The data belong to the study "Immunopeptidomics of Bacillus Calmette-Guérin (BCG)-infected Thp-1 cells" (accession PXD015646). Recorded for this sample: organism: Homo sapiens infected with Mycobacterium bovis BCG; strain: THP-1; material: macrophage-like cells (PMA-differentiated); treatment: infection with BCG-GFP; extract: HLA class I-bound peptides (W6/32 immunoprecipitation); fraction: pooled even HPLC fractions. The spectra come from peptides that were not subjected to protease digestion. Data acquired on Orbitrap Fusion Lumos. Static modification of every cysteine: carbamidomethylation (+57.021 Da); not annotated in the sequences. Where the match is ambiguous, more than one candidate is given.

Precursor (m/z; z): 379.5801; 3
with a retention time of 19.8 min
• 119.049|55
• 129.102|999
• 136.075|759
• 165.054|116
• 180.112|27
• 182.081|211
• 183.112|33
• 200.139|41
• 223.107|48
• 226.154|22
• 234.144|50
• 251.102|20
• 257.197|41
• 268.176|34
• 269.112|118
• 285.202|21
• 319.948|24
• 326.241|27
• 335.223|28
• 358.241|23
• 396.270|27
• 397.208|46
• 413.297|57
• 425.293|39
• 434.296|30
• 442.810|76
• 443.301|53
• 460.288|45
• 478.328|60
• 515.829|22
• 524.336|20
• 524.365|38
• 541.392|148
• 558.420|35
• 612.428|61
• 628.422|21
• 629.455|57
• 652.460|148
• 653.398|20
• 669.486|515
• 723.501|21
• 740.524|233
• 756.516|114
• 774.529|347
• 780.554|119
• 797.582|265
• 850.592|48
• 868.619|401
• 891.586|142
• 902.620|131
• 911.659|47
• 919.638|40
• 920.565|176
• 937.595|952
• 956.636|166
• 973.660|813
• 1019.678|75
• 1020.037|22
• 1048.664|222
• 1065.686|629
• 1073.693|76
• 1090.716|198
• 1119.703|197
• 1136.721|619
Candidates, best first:
* AKKRKKKSY: almost certain
Modifications: none
Error: -0.4 ppm
Bonds covered: 7 of 8
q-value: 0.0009
Protein match: Ubiquitin-ribosomal protein eS31 fusion protein (RPS27A, P62979)
Fragment annotation: y7 = 937.595 | imm(Y) = 136.075 | y8 = 1065.686 | precursor = 1136.721 | b7 = 868.619 | b6 = 740.524 | y8-NH3 = 1048.664 | y1 = 182.081 | y7-NH3 = 920.565 | internal KKRK = 541.392 | y2 = 269.112 | b5 = 612.428 | b8++ = 478.328 | internal KKR = 413.297 | y3 = 397.208 | b2 = 200.139 | b2-NH3 = 183.112 | b6-NH3 = 723.501 | y2-H2O = 251.102 | y8-H2O++ = 524.336 | y5 = 653.398